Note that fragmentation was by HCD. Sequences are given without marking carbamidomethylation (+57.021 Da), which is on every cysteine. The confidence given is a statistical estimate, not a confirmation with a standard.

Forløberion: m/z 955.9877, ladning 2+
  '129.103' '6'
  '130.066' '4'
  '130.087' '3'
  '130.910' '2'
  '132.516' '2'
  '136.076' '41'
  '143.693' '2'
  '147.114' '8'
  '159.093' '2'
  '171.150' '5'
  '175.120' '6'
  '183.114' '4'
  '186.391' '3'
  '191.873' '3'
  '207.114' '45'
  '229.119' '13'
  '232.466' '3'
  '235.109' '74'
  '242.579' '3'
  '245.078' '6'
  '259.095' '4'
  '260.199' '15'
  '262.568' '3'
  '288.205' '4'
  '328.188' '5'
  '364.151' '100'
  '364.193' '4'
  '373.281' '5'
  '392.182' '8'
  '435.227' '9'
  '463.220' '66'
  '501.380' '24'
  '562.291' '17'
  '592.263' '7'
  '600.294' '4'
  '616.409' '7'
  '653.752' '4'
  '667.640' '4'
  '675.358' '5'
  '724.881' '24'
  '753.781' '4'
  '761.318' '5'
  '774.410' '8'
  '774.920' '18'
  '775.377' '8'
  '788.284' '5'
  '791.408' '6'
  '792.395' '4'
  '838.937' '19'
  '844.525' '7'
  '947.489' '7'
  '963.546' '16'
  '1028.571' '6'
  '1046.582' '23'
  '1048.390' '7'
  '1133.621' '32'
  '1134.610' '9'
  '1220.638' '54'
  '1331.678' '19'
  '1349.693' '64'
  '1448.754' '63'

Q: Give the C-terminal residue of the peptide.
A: Lysine (K).

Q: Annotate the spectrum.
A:
y1 147.114
y2 260.199
y3 373.281
y4 501.380
y5 616.409
y7 844.525
y9 1046.582
y10 1133.621
y11 1220.638
y12 1349.693
y12^2 675.358
y13 1448.754
y13^2 724.881
y14^2 774.410
y15^2 838.937
b2 235.109
b3 364.151
b4 463.220
b5 562.291
y1-H2O 129.103
y1-NH3 130.087
y9-H2O 1028.571
y12-H2O 1331.678
a2 207.114
a4 435.227
p-NH3^2 947.489
internal EV 229.119
internal DE 245.078
internal EVV 328.188
internal YEV 392.182
Imm-Y 136.076

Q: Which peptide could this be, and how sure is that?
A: AYEVVESSSDEVDKLLK (confidence 99%)

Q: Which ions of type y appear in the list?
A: y1, y2, y3, y4, y5, y7, y9, y10, y11, y12, y13, y14 and y15.

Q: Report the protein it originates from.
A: Pleckstrin homology domain-containing family G member 5 (PLEKHG5, O94827), residues 547 to 563.

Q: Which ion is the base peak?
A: The annotation at m/z 364.151 is b3, which stands for the first 3 residues (AYE), charge 1+.